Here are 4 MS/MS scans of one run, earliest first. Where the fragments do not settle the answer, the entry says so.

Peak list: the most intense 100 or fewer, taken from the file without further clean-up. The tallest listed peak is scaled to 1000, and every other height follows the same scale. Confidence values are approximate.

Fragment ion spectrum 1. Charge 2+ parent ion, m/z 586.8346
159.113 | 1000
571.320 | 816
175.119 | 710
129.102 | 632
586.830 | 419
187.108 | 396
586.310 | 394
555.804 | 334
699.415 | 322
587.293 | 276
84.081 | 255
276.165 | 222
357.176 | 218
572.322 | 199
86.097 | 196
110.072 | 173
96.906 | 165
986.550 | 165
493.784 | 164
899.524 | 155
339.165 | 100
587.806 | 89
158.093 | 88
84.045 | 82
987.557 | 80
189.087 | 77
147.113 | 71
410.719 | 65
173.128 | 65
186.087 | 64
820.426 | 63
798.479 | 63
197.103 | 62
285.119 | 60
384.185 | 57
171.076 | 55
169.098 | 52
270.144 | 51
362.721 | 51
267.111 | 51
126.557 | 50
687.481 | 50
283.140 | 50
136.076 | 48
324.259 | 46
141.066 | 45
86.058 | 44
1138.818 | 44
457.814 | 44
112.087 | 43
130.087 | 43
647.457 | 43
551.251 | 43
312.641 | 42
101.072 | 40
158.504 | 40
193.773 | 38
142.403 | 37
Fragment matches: 84.08 is immonium K-NH3, 86.10 is immonium L/I, 112.09 is immonium R-NH3, 158.09 is y1-NH3, 159.11 is a2, 169.10 is b2-H2O, 171.08 is int. ST-H2O, 175.12 is y1, 187.11 is b2, 189.09 is int. ST, 357.18 is b4-H2O, 493.78 is y9^2, 571.32 is y5, 572.32 is y5 iso1, 586.83 is prec^2, 699.42 is b7, 798.48 is y7, 899.52 is y8, 986.55 is y9, 987.56 is y9 iso1
Candidates:
1. SVSTVKPLADR (99%)
Molecular formula: C50H89N15O17
Peptide ends: one end was not made by the enzyme

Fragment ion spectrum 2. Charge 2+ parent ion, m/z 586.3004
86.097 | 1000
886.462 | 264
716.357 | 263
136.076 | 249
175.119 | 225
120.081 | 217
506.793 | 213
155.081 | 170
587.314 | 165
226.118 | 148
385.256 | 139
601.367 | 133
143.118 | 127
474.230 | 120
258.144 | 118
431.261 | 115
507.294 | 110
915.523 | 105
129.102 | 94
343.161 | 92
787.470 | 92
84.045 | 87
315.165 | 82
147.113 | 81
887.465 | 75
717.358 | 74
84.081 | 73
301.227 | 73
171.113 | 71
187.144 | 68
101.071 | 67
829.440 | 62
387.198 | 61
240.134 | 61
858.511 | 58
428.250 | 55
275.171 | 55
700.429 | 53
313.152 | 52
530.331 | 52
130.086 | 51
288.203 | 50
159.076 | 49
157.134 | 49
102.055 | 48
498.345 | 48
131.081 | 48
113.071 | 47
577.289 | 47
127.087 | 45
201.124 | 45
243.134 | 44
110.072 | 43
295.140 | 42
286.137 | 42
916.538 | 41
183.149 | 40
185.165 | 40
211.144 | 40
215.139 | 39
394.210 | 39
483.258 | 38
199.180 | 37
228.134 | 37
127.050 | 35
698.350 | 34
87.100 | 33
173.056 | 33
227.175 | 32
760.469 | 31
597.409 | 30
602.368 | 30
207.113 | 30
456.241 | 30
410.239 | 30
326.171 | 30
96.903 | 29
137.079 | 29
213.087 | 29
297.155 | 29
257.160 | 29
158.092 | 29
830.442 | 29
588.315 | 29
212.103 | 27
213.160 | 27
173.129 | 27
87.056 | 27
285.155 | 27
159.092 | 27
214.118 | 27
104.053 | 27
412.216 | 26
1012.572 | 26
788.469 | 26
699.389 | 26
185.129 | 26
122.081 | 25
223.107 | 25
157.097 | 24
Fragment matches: 84.05 is immonium E-H2O, 86.10 is immonium L/I, 87.10 is immonium L/I iso1, 102.06 is immonium E, 158.09 is y1-NH3, 173.06 is b2, 175.12 is y1, 228.13 is int. GIG, 258.14 is a3, 285.16 is y5-H2O^2, 286.14 is b3, 315.17 is a4, 343.16 is b4, 387.20 is y3, 428.25 is a5, 456.24 is b5, 474.23 is y4, 698.35 is y6-H2O, 716.36 is y6, 717.36 is y6 iso1, 829.44 is y7, 830.44 is y7 iso1, 886.46 is y8, 887.47 is y8 iso1
Candidates:
1. N[Deamidated]GIGIELSPDR (98%)
Molecular formula: C49H82N14O19

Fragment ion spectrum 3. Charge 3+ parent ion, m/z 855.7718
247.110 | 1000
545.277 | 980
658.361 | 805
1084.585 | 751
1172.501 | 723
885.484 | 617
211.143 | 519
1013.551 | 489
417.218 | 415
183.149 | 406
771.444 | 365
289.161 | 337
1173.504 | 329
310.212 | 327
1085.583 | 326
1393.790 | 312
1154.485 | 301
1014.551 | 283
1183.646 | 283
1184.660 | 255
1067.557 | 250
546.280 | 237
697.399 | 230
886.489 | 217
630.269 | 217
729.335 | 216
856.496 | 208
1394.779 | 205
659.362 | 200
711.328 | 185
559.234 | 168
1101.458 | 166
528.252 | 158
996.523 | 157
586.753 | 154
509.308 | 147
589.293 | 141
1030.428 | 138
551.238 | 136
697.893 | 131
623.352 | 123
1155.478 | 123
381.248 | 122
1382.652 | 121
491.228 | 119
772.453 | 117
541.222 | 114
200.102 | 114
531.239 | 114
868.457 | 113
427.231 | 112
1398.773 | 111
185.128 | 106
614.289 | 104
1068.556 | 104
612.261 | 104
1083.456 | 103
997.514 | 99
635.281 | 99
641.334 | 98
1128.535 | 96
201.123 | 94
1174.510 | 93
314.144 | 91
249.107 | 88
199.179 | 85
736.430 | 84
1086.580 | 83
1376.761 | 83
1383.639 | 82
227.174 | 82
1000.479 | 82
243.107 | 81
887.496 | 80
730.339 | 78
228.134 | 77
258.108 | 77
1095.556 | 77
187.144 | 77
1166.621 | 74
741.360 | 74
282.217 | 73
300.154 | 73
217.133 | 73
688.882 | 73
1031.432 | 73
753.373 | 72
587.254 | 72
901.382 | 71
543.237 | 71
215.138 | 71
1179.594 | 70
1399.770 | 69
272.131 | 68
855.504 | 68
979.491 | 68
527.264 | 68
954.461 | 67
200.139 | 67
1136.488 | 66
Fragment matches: 228.13 is int. AVG, 272.13 is y2-NH3, 289.16 is y2, 417.22 is y3, 509.31 is int. PLIAN, 527.26 is y4-H2O, 528.25 is y4-NH3, 541.22 is b6-NH3, 545.28 is y4, 546.28 is y4 iso1, 612.26 is b7-NH3, 623.35 is int. PLIANN, 641.33 is y5-NH3, 658.36 is y5, 659.36 is y5 iso1, 688.88 is y12-NH3^2, 697.40 is y12^2, 711.33 is b8-NH3, 771.44 is y6, 772.45 is y6 iso1, 868.46 is y7-NH3, 885.48 is y7, 886.49 is y7 iso1, 887.50 is y7 iso2, 1083.46 is b12-NH3, 1154.49 is b13-NH3, 1166.62 is y10-NH3, 1183.65 is y10, 1184.66 is y10 iso1, 1376.76 is y12-NH3, 1393.79 is y12
Candidates:
1. NN[Deamidated]GTGIAVGDEAAPLIANNLIQQNR selected as M+1 (90%)
Molecular formula: C107H178N34O39

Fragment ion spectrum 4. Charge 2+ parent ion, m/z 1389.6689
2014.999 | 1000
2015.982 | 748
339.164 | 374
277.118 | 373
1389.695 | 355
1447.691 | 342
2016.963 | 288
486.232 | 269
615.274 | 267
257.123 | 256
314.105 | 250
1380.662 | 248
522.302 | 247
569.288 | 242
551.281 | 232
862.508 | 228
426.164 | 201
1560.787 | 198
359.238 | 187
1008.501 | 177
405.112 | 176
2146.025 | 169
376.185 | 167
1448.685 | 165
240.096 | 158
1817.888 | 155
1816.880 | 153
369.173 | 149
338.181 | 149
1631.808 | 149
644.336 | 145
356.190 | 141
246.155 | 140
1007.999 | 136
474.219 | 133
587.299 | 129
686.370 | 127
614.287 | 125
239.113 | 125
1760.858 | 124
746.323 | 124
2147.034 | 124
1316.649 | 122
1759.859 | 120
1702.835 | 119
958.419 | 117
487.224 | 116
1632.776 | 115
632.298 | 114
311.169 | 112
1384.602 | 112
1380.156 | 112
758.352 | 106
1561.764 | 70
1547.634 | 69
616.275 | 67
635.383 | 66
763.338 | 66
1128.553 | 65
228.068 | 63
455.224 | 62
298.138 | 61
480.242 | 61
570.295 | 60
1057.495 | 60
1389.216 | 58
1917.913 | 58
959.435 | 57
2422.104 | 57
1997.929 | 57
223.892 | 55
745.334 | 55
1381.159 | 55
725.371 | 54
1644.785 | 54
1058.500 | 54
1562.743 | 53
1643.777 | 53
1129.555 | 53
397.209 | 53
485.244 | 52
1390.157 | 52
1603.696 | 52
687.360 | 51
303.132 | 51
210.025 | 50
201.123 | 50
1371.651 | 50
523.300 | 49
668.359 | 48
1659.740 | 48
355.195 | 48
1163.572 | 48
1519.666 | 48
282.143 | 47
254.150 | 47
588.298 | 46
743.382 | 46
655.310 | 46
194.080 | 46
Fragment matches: 239.11 is b2-H2O, 240.10 is b2-NH3, 246.16 is y2, 257.12 is b2, 277.12 is int. FE, 338.18 is b3-H2O, 339.16 is b3-NH3, 356.19 is b3, 359.24 is y3, 376.19 is int. VFE, 455.22 is int. PTGGAA, 485.24 is b4-H2O, 486.23 is b4-NH3, 522.30 is y4, 523.30 is y4 iso1, 614.29 is b5-H2O, 615.27 is b5-NH3, 616.28 is b5-NH3 iso1, 632.30 is b5, 635.38 is y5, 745.33 is b6-H2O, 763.34 is b6, 862.51 is y7, 958.42 is b18^2, 1008.00 is y19^2, 1008.50 is y19^2 iso1, 1380.16 is prec-H2O^2, 1380.66 is prec-NH3^2, 1381.16 is prec-NH3^2 iso1, 1447.69 is y12, 1448.69 is y12 iso1, 1560.79 is y13, 1631.81 is y14, 1702.84 is y15, 1759.86 is y16, 1760.86 is y16 iso1, 1816.88 is y17, 1817.89 is y17 iso1, 1917.91 is y18, 2015.00 is y19, 2146.03 is y20, 2147.03 is y20 iso1
Candidates:
1. QQVFEMPTGGAAIM[Oxidation]HEGDNLLYLAR selected as M+1 (65%)
2. QQVFEMPTGGAAIMH[Oxidation]EGDNLLYLAR selected as M+1 (35%)
The peaks do not settle the modification site.

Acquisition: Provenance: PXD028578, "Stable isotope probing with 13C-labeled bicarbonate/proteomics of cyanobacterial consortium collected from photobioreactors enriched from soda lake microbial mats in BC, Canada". This sample is of Phormidium sp. OSCR origin. The digest was prepared with trypsin. Instrument: Q Exactive (fragmentation by HCD).